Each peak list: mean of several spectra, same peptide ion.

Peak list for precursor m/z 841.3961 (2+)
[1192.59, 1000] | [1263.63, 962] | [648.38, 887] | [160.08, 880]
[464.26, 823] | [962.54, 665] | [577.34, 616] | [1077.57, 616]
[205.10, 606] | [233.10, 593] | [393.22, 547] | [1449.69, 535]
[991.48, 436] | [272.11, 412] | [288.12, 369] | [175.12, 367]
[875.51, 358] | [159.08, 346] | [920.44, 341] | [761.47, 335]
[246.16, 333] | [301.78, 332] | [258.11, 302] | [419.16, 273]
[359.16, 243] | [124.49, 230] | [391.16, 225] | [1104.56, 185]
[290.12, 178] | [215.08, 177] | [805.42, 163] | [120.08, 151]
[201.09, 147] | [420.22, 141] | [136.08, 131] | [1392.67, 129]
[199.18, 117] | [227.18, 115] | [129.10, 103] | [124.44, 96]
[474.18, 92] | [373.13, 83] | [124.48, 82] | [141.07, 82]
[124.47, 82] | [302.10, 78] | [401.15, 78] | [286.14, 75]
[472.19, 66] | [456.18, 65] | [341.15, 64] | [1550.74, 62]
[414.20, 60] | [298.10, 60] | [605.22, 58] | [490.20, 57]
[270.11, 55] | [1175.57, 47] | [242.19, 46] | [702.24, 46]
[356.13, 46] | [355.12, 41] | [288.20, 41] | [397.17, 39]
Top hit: MTGEADDSNLALAFAR
Match confidence: near certain
Mods: none; Chemical formula: C70H112N20O26S; Calculated monoisotopic mass: 1680.7777 Da; Intensity explained: 76%; Backbone bonds with an ion: 15 of 15
Explained peaks:
mz,ion
175.12,y1 +R
246.16,y2 +A
393.22,y3 +F
464.26,y4 +A
577.34,y5 +L
648.38,y6 +A
761.47,y7 +L
875.51,y8 +N
962.54,y9 +S
1077.57,y10 +D
1192.59,y11 +D
1263.63,y12 +A
1392.67,y13 +E
1449.69,y14 +G
1550.74,y15 +T
233.10,b2 +MT
290.12,b3 +G
419.16,b4 +E
490.20,b5 +A
605.22,b6 +D
1175.57,y11-NH3
215.08,b2-H2O
272.11,b3-H2O
401.15,b4-H2O
472.19,b5-H2O
702.24,b7-H2O
205.10,a2
391.16,a4
141.07,internal-TG-H2O
159.08,internal-TG
201.09,internal-EA
258.11,internal-GEA
270.11,internal-TGE-H2O
288.12,internal-TGE
302.10,internal-ADD
359.16,internal-TGEA
373.13,internal-GEAD
120.08,immonium F

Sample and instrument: The sample was prepared from Escherichia coli. Note that fragmentation was by HCD.